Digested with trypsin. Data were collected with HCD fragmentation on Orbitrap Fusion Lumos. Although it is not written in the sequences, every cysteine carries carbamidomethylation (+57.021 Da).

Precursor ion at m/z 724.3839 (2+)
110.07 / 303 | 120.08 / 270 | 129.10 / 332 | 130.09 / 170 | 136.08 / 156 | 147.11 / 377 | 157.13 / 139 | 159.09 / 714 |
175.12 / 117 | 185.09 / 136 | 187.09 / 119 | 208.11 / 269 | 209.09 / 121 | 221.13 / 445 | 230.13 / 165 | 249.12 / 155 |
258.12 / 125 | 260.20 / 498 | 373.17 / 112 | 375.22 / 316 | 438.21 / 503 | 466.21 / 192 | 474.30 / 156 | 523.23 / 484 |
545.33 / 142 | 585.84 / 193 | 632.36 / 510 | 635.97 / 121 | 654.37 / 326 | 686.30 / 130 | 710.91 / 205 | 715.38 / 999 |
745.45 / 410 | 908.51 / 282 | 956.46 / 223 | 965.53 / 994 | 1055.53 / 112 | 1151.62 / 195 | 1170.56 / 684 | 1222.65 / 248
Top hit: QPAWGYISAVDLK
ID confidence: 99%
Formula: C68H102N16O19
Error: +1.7 ppm
Backbone bonds with an ion: 11 of 12
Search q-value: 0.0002
Measured neutral mass: 1446.753 Da
Assigned peaks:
110.07 / 303 "n/a" | 120.08 / 270 "n/a" | 129.10 / 332 "y1-H2O" | 130.09 / 170 "y1-NH3" | 136.08 / 156 "imm. Y" | 147.11 / 377 "y1" | 157.13 / 139 "n/a" | 159.09 / 714 "imm. W" |
175.12 / 117 "n/a" | 185.09 / 136 "n/a" | 187.09 / 119 "n/a" | 208.11 / 269 "b2-H2O" | 209.09 / 121 "b2-NH3" | 221.13 / 445 "n/a" | 230.13 / 165 "int(AW-CO)" | 249.12 / 155 "n/a" |
258.12 / 125 "int(AW)" | 260.20 / 498 "y2" | 373.17 / 112 "int(SAVD)" | 375.22 / 316 "y3" | 438.21 / 503 "n/a" | 466.21 / 192 "b4-NH3" | 474.30 / 156 "y4" | 523.23 / 484 "b5-NH3" |
545.33 / 142 "y5" | 585.84 / 193 "n/a" | 632.36 / 510 "y6" | 635.97 / 121 "n/a" | 654.37 / 326 "n/a" | 686.30 / 130 "b6-NH3" | 710.91 / 205 "n/a" | 715.38 / 999 "parent-H2O^2" |
745.45 / 410 "y7" | 908.51 / 282 "y8" | 956.46 / 223 "b9-H2O" | 965.53 / 994 "y9" | 1055.53 / 112 "b10-H2O" | 1151.62 / 195 "y10" | 1170.56 / 684 "b11-H2O" | 1222.65 / 248 "y11"